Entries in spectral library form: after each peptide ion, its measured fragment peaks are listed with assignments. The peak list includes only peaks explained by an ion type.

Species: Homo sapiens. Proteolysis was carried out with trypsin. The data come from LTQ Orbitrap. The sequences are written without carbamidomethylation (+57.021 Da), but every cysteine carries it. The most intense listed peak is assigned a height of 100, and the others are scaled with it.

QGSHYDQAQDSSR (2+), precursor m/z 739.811
393.15 17 b4-NH3+
464.21 5 y4+
556.21 3 b5-NH3+
592.26 11 y5+
603.75 9 y10++
663.30 18 y6+
670.24 7 b6-H2O+
671.23 3 b6-NH3+
730.80 72 precursor-H2O++
774.33 16 y7-NH3+
791.36 42 y7+
799.29 6 b7-NH3+
906.38 73 y8+
1069.44 100 y9+
Assignment confidence: high

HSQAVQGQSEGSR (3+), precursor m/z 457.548
216.10 3 y4-NH3++
225.10 6 b2+
262.15 4 y2+
302.15 3 y3-NH3+
335.15 6 b3-H2O+
353.15 32 b3+
396.20 10 a4+
415.70 5 y8-H2O++
424.20 100 b4+
430.20 9 y4-H2O+
448.21 10 y4+
495.26 13 a5+
505.25 10 b5-H2O+
523.25 71 b5+
535.24 88 y5+
646.27 9 y6-NH3+
651.31 14 b6+
702.30 15 y7-H2O+
720.32 96 y7+
831.36 24 y8-NH3+
848.37 16 y8+
Assignment confidence: high

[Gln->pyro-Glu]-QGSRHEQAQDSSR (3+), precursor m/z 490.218
339.65 26 b6++
349.19 57 y3+
403.69 61 b7++
412.20 48 b4+
464.20 100 y4+
484.55 26 precursor-NH3+++
503.23 10 b9++
549.25 91 b5+
575.24 43 y5-NH3+
592.26 64 y5+
663.30 93 y6+
678.29 89 b6+
806.36 21 b7+
Assignment confidence: high